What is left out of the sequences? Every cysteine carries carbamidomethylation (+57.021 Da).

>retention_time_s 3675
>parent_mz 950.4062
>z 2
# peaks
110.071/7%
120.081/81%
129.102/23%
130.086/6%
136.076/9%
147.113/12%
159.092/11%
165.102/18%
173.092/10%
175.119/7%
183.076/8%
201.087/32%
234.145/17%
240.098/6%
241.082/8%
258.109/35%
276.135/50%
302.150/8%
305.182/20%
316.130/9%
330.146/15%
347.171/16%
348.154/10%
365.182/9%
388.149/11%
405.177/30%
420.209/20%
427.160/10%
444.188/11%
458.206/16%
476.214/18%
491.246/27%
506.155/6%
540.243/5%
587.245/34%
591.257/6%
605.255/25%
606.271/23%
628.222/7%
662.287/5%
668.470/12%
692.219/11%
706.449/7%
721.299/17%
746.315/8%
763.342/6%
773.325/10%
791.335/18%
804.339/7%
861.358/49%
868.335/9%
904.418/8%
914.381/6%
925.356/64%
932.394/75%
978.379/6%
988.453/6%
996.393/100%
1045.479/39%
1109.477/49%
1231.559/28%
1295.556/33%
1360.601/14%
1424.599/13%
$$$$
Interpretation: EAFQEWIAGM(ox)DDADASK
Assignment confidence: very high
Competing matches: none
PTMs: oxidation on M10
Monoisotopic mass: 1898.7993 Da
Explained intensity: 87%
Cleavages seen: 15 of 16
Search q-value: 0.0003
Neutral mass: 1898.798 Da
Order taken from the database: E1-A2
Ion assignments: [(120.081, "immonium F"), (129.102, "y1-H2O"), (130.086, "y1-NH3"), (147.113, "y1"), (159.092, "immonium W"), (173.092, "a2"), (183.076, "b2-H2O"), (201.087, "b2"), (234.145, "y2"), (240.098, "QE-H2O internal"), (258.109, "QE internal"), (276.135, "FQ internal"), (305.182, "y3"), (316.130, "EW internal"), (330.146, "b3-H2O"), (347.171, "AFQ internal"), (348.154, "b3"), (405.177, "FQE internal"), (420.209, "y4"), (444.188, "QEW internal"), (458.206, "b4-H2O"), (476.214, "b4"), (491.246, "y5"), (587.245, "b5-H2O"), (591.257, "FQEW internal"), (605.255, "b5"), (606.271, "y6"), (721.299, "y7"), (763.342, "a6"), (773.325, "b6-H2O"), (791.335, "b6"), (804.339, "y8-CH4SO"), (861.358, "y9-CH4SO"), (868.335, "y8"), (904.418, "b7"), (925.356, "y9"), (932.394, "y10-CH4SO"), (978.379, "y10-H2O"), (996.393, "y10"), (1045.479, "y11-CH4SO"), (1109.477, "y11"), (1231.559, "y12-CH4SO"), (1295.556, "y12"), (1360.601, "y13-CH4SO"), (1424.599, "y13")]

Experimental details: Cleavage enzyme: trypsin. Run on Orbitrap Exploris 480, fragmented with HCD.